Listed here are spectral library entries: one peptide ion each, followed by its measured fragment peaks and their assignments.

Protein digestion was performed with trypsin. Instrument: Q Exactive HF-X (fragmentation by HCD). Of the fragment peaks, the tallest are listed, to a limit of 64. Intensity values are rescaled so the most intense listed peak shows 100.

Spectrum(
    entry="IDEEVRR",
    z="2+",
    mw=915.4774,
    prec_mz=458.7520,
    x=[101.072, 104.054, 110.073, 112.088, 120.082, 129.104, 130.088, 136.077, 147.115, 165.104, 166.063, 173.094, 175.121, 201.126, 213.090, 215.650, 221.106, 229.120, 249.101, 250.085, 267.112, 278.157, 280.172, 301.133, 335.689, 343.189, 344.694, 359.245, 375.207, 388.213, 389.190, 393.695, 395.212, 396.171, 402.209, 406.218, 413.266, 414.182, 430.297, 442.217, 449.745, 450.242, 450.729, 467.245, 473.289, 495.240, 505.286, 512.269, 542.313, 588.328, 623.302, 639.277, 640.283, 641.296, 652.357, 671.365, 685.370, 688.384, 742.379, 751.316, 760.391, 768.357, 786.384, 803.410],
    y=[5, 5, 13, 6, 26, 17, 11, 5, 15, 7, 5, 4, 36, 8, 6, 13, 20, 13, 36, 5, 18, 10, 13, 12, 9, 9, 100, 4, 10, 5, 8, 4, 23, 14, 21, 6, 4, 7, 4, 4, 7, 7, 21, 4, 12, 7, 12, 4, 4, 10, 7, 4, 10, 4, 31, 9, 10, 4, 7, 5, 8, 4, 21, 8],
    ion=["", "", "", "imm R-NH3", "", "", "", "", "", "", "", "", "y1", "a2", "", "", "", "b2", "", "", "", "", "y4++", "", "y5-H2O++", "", "y5++", "", "", "", "", "y6-NH3++", "", "", "y6++", "", "y3-NH3", "", "y3", "", "prec-H2O++", "prec-NH3++", "", "", "", "", "", "", "y4-NH3", "", "", "", "", "", "", "", "", "y5", "b6", "", "", "", "y6-NH3", "y6"]
)
Reliability: 98%

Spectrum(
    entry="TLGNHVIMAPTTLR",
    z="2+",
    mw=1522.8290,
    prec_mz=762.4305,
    x=[110.073, 120.082, 143.120, 147.115, 171.115, 175.121, 187.147, 201.090, 201.126, 204.138, 215.142, 216.101, 229.122, 237.139, 242.152, 291.171, 300.950, 309.137, 309.186, 358.166, 404.254, 408.207, 417.106, 433.212, 495.274, 505.257, 523.268, 569.830, 577.321, 587.361, 594.342, 603.316, 605.317, 609.831, 622.338, 646.852, 647.381, 655.363, 658.397, 711.907, 717.404, 735.427, 740.417, 744.410, 745.395, 753.424, 753.921, 789.439, 848.452, 865.455, 866.462, 902.524, 937.501, 947.521, 948.519, 962.565, 963.562, 966.505, 1001.591, 1066.554, 1138.641, 1154.565, 1283.628, 1309.736],
    y=[10, 16, 5, 6, 15, 12, 19, 5, 6, 6, 16, 9, 5, 9, 11, 14, 8, 8, 25, 9, 8, 8, 5, 5, 24, 8, 34, 20, 5, 27, 13, 9, 6, 6, 39, 6, 7, 13, 26, 8, 5, 17, 5, 8, 7, 21, 40, 46, 7, 6, 9, 100, 10, 5, 5, 5, 6, 11, 50, 6, 10, 12, 6, 7],
    ion=["imm H", "", "int LG-CO", "", "int LG", "y1", "a2", "", "", "", "b2", "", "", "int HV", "", "", "", "int GNH", "", "", "", "", "", "", "a5", "b5-H2O", "b5", "y10++", "", "y5", "a6", "", "b6-NH3", "b12-H2O++", "b6", "y12-NH3++", "", "y12++", "y6", "y13++", "", "b7", "", "", "", "prec-H2O++", "prec-NH3++", "y7", "b8-H2O", "", "b8", "y8", "b9", "", "", "", "", "", "y9", "", "", "", "", ""]
)
Reliability: 99%

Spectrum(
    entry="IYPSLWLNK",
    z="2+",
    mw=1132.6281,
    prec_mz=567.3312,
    x=[107.051, 120.082, 129.104, 130.088, 136.077, 147.115, 157.099, 157.136, 167.018, 175.121, 185.094, 185.131, 185.167, 199.183, 201.072, 213.163, 215.142, 217.140, 227.178, 243.136, 249.163, 258.148, 261.159, 277.158, 280.169, 283.148, 286.143, 298.179, 298.216, 312.159, 367.082, 374.244, 383.199, 429.253, 456.267, 484.261, 541.352, 560.325, 597.345, 619.369, 620.368, 656.380, 663.365, 664.368, 673.410, 704.393, 707.395, 729.384, 733.455, 760.443, 764.415, 769.464, 792.409, 793.410, 835.452, 847.504, 857.497, 890.494, 905.493, 906.498, 921.514, 948.543, 1019.576, 1020.565],
    y=[7, 11, 22, 6, 100, 14, 8, 19, 8, 11, 12, 28, 21, 66, 8, 11, 17, 7, 27, 14, 97, 10, 14, 18, 10, 8, 27, 13, 8, 7, 21, 15, 14, 71, 7, 16, 51, 31, 12, 9, 14, 21, 10, 14, 14, 6, 6, 7, 7, 28, 27, 14, 11, 20, 27, 9, 79, 10, 18, 61, 12, 9, 15, 9],
    ion=["", "", "y1-H2O", "y1-NH3", "imm Y", "y1", "", "", "", "", "", "", "", "", "", "", "", "", "", "", "a2", "", "y2", "b2", "int PSL-H2O", "", "", "int PSL", "", "", "", "y3", "", "y7++", "", "int PSLW", "", "y4", "int PSLWL", "", "", "y5-NH3", "", "", "y5", "", "", "", "", "y6", "", "", "", "", "", "", "y7", "", "", "", "", "", "", "y8"]
)
Reliability: 99%

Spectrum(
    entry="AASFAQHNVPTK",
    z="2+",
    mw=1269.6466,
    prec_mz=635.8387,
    x=[110.073, 115.088, 120.083, 129.104, 130.088, 143.083, 147.115, 171.115, 175.122, 199.110, 207.115, 212.106, 216.101, 230.117, 235.110, 248.164, 252.112, 257.164, 283.145, 288.139, 306.149, 327.207, 331.181, 345.217, 349.192, 351.181, 359.175, 377.187, 385.262, 430.220, 444.288, 447.747, 448.232, 472.329, 479.244, 521.284, 550.281, 555.797, 558.333, 564.800, 600.322, 602.337, 618.310, 626.308, 626.828, 627.337, 678.365, 685.332, 695.393, 697.352, 713.345, 784.386, 806.432, 823.454, 827.389, 855.427, 894.489, 898.461, 917.469, 926.457, 932.458, 985.533, 1041.557, 1128.595],
    y=[12, 22, 19, 21, 11, 26, 23, 4, 5, 7, 12, 11, 5, 23, 8, 14, 4, 8, 4, 4, 6, 10, 8, 100, 7, 10, 12, 9, 5, 4, 8, 8, 5, 5, 5, 16, 12, 6, 13, 40, 11, 5, 6, 5, 9, 9, 4, 5, 28, 6, 6, 13, 9, 14, 21, 5, 31, 7, 4, 39, 4, 10, 11, 11],
    ion=["imm H", "a2", "imm F", "y1-H2O", "y1-NH3", "b2", "y1", "int PT-CO", "", "int PT", "int SF-CO", "b3-H2O", "", "b3", "int SF", "y2", "int HN", "", "", "int ASF-H2O", "int ASF", "y3-H2O", "", "y3", "a4", "int HNV", "b4-H2O", "b4", "", "", "y4", "y8++", "", "", "int QHNV", "y9++", "", "y10-H2O++", "y5", "y10++", "y11++", "", "", "", "prec-H2O++", "", "y6-NH3", "", "y6", "", "b7", "", "y7-NH3", "y7", "b8", "", "y8", "a9", "", "b9", "", "", "y9", "y10"]
)
Reliability: 99%

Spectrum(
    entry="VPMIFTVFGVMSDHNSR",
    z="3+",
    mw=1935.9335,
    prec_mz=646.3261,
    x=[104.055, 120.083, 129.104, 136.077, 147.115, 153.104, 169.136, 173.131, 175.121, 197.132, 200.203, 201.108, 201.126, 217.139, 229.103, 231.116, 245.134, 249.127, 257.130, 261.164, 272.128, 300.931, 304.169, 310.216, 328.172, 330.185, 340.208, 342.188, 358.163, 362.211, 367.205, 376.198, 413.262, 418.083, 423.685, 441.260, 489.258, 501.729, 513.260, 537.316, 575.267, 589.347, 590.321, 613.307, 624.799, 625.301, 628.282, 628.405, 629.394, 637.354, 671.362, 675.328, 689.371, 715.322, 748.859, 781.375, 805.396, 846.366, 870.921, 945.421, 1002.453, 1149.526, 1248.578, 1349.626],
    y=[44, 79, 23, 23, 15, 28, 57, 22, 18, 69, 12, 64, 15, 26, 100, 14, 15, 19, 12, 13, 19, 54, 11, 11, 28, 28, 21, 49, 12, 16, 14, 15, 14, 17, 32, 15, 13, 21, 56, 11, 54, 14, 12, 54, 17, 18, 24, 31, 12, 13, 20, 34, 11, 69, 64, 11, 46, 92, 20, 22, 80, 76, 13, 14],
    ion=["imm M", "imm F", "", "", "", "", "a2", "int TV-CO", "y1", "b2", "", "int PM-CO", "int TV", "int MI-CO", "int PM", "int FT-H2O", "int MI", "int FT", "y4++", "int IF", "", "", "int VFG", "", "b3", "", "", "int PMI", "y6++", "int IFT", "", "y3", "a4", "", "y7++", "b4", "int PMIF", "y9++", "y4", "", "y10++", "", "", "", "y11++", "y11++ M+1", "y5", "", "", "", "b6-H2O", "y12++", "b6", "y6", "y13++", "b14++", "y14++", "y7", "y15++", "y8", "y9", "y10", "y11", "y12"]
)
Reliability: 99%